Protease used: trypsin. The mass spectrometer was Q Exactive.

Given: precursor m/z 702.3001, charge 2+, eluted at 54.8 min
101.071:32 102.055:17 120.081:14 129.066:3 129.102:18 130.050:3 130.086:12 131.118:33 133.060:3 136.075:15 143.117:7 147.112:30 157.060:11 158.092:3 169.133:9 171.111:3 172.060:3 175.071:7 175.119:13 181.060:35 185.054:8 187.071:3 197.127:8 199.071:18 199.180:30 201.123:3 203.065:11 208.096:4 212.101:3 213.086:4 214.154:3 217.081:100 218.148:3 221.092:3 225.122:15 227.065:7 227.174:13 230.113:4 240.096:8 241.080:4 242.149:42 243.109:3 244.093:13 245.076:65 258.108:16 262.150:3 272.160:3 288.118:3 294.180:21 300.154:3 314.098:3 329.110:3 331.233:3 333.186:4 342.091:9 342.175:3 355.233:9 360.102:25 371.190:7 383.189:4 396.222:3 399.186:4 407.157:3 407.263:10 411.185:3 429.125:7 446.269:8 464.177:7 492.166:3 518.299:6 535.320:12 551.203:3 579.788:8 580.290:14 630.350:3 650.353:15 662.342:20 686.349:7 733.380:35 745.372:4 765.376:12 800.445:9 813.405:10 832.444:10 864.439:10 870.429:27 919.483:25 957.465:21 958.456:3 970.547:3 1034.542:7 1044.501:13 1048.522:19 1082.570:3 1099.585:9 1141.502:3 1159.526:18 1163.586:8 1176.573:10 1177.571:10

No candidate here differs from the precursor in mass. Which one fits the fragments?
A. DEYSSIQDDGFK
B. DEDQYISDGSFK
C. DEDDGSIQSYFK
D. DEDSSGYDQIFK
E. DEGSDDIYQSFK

Candidate D. For the b and y ions, the match counts are 4 for A, 6 for B, 6 for C, 12 for D and 4 for E.

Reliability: very high
Labelled peaks:
| m/z | ion |
|---|---|
| 217.081 | a2 |
| 245.076 | b2 |
| 101.071 | immonium Q |
| 147.112 | y1 |
| 870.429 | y7 |
| 360.102 | b3 |
| 294.180 | y2 |
| 957.465 | y8 |
| 129.102 | y1-H2O |
| 1159.526 | y10 |
| 102.055 | immonium E |
| 136.075 | immonium Y |
| 650.353 | y5 |
| 120.081 | immonium F |
| 1044.501 | y9 |
| 130.086 | y1-NH3 |
| 535.320 | y4 |
| 407.263 | y3 |
| 813.405 | y6 |
| 342.091 | b3-H2O |
| 429.125 | b4-H2O |
| 227.065 | b2-H2O |
| 464.177 | internal-GYDQ |
| 518.299 | y4-NH3 |
| 407.157 | internal-YDQ |
| 1141.502 | y10-H2O |